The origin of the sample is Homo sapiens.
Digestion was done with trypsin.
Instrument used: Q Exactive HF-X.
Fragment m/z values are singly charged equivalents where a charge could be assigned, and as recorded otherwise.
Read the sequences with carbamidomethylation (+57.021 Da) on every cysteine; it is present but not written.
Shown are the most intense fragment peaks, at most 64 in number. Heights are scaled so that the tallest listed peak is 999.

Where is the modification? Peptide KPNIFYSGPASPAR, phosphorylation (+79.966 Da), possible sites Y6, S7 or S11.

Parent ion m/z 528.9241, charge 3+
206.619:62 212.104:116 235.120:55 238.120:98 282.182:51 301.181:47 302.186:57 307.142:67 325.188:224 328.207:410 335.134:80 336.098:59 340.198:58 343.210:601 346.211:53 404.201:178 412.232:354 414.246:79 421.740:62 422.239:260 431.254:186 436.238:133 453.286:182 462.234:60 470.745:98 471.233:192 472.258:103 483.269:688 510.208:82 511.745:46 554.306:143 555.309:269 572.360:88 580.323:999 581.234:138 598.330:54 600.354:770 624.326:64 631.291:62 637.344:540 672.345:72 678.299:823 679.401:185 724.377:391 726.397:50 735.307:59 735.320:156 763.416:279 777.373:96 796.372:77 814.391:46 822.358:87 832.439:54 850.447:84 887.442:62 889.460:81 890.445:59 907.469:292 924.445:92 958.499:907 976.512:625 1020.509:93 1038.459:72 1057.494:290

The location is S11: KPNIFYSGPAS(ph)PAR. The observation of y6+ at 678.299, y7+ at 735.320 and b8+ at 907.469 is consistent with S11 and inconsistent with S7. S11, not Y6, is consistent with y6+ at 678.299, b6+ at 763.416 and b8+ at 907.469.

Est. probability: 99%
Peak assignments:
y4-H3PO4++	206.619
internal PN	212.104
internal PNI	325.188
internal PAS(ph)	336.098
b3+	340.198
y3+	343.210
y4-H3PO4+	412.232
b4+	453.286
internal PNIF	472.258
y5-H3PO4+	483.269
y4+	510.208
a5+	572.360
y6-H3PO4+	580.323
b5+	600.354
y7-H3PO4+	637.344
y6+	678.299
y8-H3PO4+	724.377
y7+	735.320
b6+	763.416
y8+	822.358
b7-H2O+	832.439
b7+	850.447
y9-H3PO4+	887.442
b8-H2O+	889.460
b8-NH3+	890.445
b8+	907.469